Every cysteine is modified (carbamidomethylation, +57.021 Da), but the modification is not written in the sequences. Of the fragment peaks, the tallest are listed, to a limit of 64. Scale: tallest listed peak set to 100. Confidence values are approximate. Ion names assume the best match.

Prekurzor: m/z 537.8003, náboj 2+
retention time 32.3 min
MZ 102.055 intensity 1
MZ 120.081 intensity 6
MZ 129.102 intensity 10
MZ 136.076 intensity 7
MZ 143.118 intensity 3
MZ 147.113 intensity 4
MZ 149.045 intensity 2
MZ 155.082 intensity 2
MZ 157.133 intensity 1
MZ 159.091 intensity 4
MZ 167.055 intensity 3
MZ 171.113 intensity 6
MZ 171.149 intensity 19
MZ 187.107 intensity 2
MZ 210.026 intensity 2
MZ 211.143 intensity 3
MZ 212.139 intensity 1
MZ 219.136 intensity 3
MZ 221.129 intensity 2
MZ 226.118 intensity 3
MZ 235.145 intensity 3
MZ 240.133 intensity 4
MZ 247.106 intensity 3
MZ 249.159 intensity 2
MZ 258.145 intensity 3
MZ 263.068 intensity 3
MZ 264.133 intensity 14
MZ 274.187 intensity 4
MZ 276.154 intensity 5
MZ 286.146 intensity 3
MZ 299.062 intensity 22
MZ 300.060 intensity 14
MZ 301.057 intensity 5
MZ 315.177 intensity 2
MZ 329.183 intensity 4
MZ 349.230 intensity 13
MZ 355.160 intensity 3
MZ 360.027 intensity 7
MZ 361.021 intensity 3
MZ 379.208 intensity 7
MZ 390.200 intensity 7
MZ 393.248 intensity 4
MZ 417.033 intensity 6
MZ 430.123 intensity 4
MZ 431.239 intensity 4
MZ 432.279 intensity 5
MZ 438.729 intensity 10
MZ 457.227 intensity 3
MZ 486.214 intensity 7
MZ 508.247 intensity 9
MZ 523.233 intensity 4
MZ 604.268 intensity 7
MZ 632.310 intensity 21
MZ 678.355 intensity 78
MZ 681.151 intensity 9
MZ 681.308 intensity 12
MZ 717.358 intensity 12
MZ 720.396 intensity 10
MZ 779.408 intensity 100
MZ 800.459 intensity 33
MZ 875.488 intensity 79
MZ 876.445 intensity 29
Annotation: y3 = 379.208; y4 = 508.247; y6 = 678.355; y7 = 779.408; y7²⁺ = 390.200; y8 = 876.445; y8²⁺ = 438.729; a2 = 171.149; internal GL-CO = 143.118; internal GL = 171.113; imm. E = 102.055; imm. F = 120.081
Hits:
1. VVPTGLEFGR: 98%
Modifications: none
Formula: C49H79N13O14
Calculated monoisotopic mass: 1073.5869 Da
Mass error: -0.8 ppm
Organism: Chlamydomonas reinhardtii
Observed mass: 1073.586 Da
Stretches of unproven order: G5-L6, F8-R10

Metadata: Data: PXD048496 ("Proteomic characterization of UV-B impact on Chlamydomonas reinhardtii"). Taxon: Chlamydomonas reinhardtii. The proteins underwent trypsin digestion. Tandem mass spectra were obtained on Q Exactive HF.